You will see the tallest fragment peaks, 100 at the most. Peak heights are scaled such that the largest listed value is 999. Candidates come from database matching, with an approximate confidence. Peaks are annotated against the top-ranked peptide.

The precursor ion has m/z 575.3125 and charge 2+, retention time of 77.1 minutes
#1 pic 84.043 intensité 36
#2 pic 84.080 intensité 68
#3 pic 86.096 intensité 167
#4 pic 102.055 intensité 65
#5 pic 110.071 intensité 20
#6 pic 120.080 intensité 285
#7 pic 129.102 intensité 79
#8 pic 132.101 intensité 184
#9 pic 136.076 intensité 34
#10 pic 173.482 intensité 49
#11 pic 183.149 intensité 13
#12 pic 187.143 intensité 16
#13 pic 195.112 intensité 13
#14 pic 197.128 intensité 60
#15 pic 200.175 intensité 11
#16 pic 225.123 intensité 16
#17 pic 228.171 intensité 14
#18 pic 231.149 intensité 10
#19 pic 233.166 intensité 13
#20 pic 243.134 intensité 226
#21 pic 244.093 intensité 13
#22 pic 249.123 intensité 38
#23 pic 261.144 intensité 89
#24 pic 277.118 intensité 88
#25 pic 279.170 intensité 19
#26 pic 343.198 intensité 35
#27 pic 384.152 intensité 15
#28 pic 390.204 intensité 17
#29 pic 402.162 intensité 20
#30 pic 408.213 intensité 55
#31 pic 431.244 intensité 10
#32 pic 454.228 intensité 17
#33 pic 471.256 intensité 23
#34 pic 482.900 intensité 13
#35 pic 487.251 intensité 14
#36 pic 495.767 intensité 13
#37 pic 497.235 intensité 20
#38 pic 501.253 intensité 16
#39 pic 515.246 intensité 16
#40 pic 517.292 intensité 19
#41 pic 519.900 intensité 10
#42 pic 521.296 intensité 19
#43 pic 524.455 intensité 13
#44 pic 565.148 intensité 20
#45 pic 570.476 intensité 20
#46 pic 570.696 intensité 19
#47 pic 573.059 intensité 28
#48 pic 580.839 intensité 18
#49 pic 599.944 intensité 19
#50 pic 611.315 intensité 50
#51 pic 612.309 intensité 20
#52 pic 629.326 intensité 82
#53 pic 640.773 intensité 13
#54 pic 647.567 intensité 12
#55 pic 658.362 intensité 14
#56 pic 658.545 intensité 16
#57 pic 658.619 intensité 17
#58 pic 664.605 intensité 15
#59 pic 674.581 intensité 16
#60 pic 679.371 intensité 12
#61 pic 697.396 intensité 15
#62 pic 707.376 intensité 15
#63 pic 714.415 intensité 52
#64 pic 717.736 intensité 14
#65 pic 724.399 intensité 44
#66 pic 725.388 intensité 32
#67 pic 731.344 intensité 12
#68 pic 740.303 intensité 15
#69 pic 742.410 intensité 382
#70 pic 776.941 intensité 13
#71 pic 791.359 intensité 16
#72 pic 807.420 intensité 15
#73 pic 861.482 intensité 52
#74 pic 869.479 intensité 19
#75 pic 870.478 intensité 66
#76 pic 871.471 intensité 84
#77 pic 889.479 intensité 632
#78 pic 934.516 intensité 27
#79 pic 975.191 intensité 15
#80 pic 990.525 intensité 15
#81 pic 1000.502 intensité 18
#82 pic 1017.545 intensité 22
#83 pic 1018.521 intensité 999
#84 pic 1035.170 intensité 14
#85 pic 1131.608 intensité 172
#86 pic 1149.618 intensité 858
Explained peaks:
- 132.101: y1
- 261.144: y2
- 408.213: y3
- 521.296: y4
- 679.371: y6
- 807.420: y7
- 228.171: b2
- 343.198: b3
- 471.256: b4
- 629.326: b6
- 742.410: b7
- 889.479: b8
- 1018.521: b9
- 243.134: y2-H2O
- 390.204: y3-H2O
- 454.228: b4-NH3
- 611.315: b6-H2O
- 724.399: b7-H2O
- 725.388: b7-NH3
- 871.471: b8-H2O
- 1000.502: b9-H2O
- 501.253: b9-NH3++
- 200.175: a2
- 714.415: a7
- 861.482: a8
- 990.525: a9
- 1149.618: precursor
- 244.093: internal DQ
- 249.123: internal FE-CO
- 277.118: internal FE
- 402.162: internal DQGT
- 84.080: imm K-NH3
- 86.096: imm L/I
- 102.055: imm E
- 120.080: imm F
Top candidate: KVDQGTLFEL, probability 0.99
Mods: none
Formula: C52H84N12O17
Theoretical neutral mass: 1148.6077 Da
Precursor mass error: +2.4 ppm
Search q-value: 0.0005
From protein: S-phase kinase-associated protein 1 (SKP1, P63208)
Taxon: Homo sapiens

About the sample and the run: Sample source (organism): Homo sapiens. Conditions of this sample: run type: fraction series; strain: SK-N-MC expressing HLA-A*02:01; material: cells; health: Ewing sarcoma; treatment: untreated; extract: HLA class I peptides (bb7.2 immunoprecipitation); fraction: 9. The workflow contained no protease digestion step. The peptides were measured on Orbitrap Fusion.